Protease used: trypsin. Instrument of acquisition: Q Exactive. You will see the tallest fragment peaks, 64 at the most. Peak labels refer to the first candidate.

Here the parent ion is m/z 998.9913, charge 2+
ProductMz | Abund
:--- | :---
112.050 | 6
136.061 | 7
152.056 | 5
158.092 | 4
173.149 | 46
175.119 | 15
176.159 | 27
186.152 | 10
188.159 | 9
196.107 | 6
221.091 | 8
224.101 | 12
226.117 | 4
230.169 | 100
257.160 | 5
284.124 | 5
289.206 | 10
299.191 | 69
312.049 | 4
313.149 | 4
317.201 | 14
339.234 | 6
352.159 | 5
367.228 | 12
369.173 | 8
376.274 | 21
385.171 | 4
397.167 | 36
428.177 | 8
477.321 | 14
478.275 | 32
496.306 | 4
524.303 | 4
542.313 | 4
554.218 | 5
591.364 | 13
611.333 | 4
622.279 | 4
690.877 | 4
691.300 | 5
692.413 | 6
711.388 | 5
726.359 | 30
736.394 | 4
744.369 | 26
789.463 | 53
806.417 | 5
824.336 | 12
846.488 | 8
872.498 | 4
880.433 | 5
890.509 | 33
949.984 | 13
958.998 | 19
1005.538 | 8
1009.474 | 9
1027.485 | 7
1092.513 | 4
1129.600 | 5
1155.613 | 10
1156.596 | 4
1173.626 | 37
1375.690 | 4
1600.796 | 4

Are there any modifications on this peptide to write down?
Yes, this peptide carries a TMT 6/10/11-plex tag on the N-terminus, phosphorylation on S1 and a TMT 6/10/11-plex tag on K14.

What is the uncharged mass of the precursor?
It comes to 1995.968 Da, via (m/z − 1.00728) × 2.

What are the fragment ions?
y1+ 376.274
y2+ 477.321
y3+ 591.364
y4+ 692.413
y5+ 789.463
y6+ 890.509
y7+ 1005.538
y9+ 1173.626
y11+ 1375.690
y13+ 1600.796
b1+ 397.167
b3+ 622.279
b5+ 824.336
y6-H2O+ 872.498
y9-H2O+ 1155.613
y9-NH3+ 1156.596
b3-H3PO4+ 524.303
b4-H3PO4+ 611.333
b4-H2O+ 691.300
b5-H3PO4+ 726.359
b8-H3PO4+ 1009.474
a1+ 369.173
int DPA 284.124
int PQS 313.149
int PADT 385.171
int PQSD 428.177
tag ion 230.169

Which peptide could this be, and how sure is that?
[+229.1629]-S[+79.9663]PQSDPADTPTNTK[+229.1629]
P(correct): 90%

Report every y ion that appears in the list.
y1, y2, y3, y4, y5, y6, y7, y9, y11 and y13.